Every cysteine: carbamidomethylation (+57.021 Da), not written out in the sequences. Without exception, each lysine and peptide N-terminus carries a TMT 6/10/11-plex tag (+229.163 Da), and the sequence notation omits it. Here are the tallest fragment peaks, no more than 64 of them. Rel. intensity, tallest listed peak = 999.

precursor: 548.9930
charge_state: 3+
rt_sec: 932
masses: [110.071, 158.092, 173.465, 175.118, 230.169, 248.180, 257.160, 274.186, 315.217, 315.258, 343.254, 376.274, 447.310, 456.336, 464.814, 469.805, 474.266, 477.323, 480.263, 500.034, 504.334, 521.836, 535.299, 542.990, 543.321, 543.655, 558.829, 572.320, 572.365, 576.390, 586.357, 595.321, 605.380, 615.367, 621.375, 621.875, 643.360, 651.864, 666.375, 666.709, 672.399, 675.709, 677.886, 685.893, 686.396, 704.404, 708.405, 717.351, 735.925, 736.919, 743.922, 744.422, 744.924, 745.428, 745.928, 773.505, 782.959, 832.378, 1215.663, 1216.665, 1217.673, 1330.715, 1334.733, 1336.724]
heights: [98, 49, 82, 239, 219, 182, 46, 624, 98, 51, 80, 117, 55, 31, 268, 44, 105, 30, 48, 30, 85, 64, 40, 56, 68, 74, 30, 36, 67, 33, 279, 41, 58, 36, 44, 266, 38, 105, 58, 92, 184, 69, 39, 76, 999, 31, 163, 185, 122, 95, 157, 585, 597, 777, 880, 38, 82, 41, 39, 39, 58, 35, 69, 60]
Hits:
* LLKDNEAEVR: near certain
Modified residues: only the fixed ones
Calculated monoisotopic mass: 1643.9612 Da
Mass error: -2.5 ppm
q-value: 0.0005
Neutral mass: 1643.957 Da
Marked peaks: [(686.396, "b8^2+"), (274.186, "y2"), (586.357, "b6^2+"), (464.814, "b4^2+"), (621.875, "b7^2+"), (175.118, "y1"), (230.169, "intact tag"), (717.351, "y6"), (735.925, "b9^2+"), (651.864, "y9^2+"), (474.266, "y4"), (343.254, "b1"), (543.655, "p-17^3+ 13C"), (543.321, "p-17^3+"), (521.836, "b5^2+"), (542.990, "p-18^3+"), (315.258, "a1"), (158.092, "y1-17"), (257.160, "y2-17"), (595.321, "y8^2+"), (832.378, "y7"), (677.886, "b8-17^2+"), (456.336, "b2")]

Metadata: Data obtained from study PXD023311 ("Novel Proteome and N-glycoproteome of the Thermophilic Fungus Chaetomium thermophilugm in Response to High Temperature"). Sampled organism(s): Thermochaetoides thermophila. Sample conditions: strain: CGMCC 3.17990; material: mycelium; medium: CCM medium; time: 3 days growth; temperature: 30, 50 and 55 °C mixed in one TMT set; fraction: 16. The protease used was trypsin. Spectra from Q Exactive Plus, fragmentation method HCD.